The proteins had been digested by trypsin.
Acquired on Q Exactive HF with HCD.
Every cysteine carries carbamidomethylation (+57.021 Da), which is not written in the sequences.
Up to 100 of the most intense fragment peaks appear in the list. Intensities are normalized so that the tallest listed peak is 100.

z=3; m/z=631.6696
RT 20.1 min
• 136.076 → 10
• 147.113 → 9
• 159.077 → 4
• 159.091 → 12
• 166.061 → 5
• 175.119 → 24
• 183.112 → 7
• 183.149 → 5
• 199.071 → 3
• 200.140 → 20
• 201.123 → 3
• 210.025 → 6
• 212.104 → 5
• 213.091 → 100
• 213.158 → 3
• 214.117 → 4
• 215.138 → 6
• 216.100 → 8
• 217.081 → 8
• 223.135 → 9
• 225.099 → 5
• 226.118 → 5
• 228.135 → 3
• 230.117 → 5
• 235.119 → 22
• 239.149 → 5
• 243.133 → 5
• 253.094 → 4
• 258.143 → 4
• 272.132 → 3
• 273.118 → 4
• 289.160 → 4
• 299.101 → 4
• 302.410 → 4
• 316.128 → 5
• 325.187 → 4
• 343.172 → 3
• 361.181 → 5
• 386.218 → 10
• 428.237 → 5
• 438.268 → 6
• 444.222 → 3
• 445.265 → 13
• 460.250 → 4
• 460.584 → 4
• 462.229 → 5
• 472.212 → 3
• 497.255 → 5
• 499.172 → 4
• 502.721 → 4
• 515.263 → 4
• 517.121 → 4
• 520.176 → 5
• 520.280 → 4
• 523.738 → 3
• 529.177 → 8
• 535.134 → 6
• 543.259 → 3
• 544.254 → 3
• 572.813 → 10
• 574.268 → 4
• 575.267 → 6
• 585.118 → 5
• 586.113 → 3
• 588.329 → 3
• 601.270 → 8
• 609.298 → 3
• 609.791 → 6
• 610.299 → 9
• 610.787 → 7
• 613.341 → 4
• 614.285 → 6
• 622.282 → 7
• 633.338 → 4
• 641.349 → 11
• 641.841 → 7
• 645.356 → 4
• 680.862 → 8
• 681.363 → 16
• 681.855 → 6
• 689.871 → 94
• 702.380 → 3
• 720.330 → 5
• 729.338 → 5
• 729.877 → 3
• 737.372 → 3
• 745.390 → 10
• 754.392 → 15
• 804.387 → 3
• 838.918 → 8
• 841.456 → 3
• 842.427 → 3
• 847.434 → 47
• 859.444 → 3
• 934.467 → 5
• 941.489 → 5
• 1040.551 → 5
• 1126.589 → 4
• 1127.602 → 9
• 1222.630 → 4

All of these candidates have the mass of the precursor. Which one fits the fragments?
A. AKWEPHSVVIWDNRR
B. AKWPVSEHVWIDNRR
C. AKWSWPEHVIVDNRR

A (AKWEPHSVVIWDNRR). Per candidate, the matched b and y ions number 12 for A, 8 for B and 7 for C.

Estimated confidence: 99%
Ion assignments: 159.091 is immonium W, 175.119 is y1, 183.112 is b2-NH3, 200.140 is b2, 213.158 is int(VI), 223.135 is y3^2+, 225.099 is int(HS), 235.119 is int(PH), 272.132 is y4-NH3^2+, 316.128 is int(WE), 386.218 is b3, 428.237 is y3-NH3, 444.222 is int(KWE), 445.265 is y3, 497.255 is b4-H2O, 515.263 is b4, 543.259 is y4-NH3, 572.813 is y9^2+, 641.349 is y10^2+, 680.862 is y11-H2O^2+, 681.363 is y11-NH3^2+, 689.871 is y11^2+, 729.338 is y5-NH3, 745.390 is y12-H2O^2+, 754.392 is y12^2+, 838.918 is y13-NH3^2+, 841.456 is y6-H2O, 842.427 is y6-NH3, 847.434 is y13^2+, 859.444 is y6, 941.489 is y7-NH3, 1040.551 is y8-NH3, 1127.602 is y9-NH3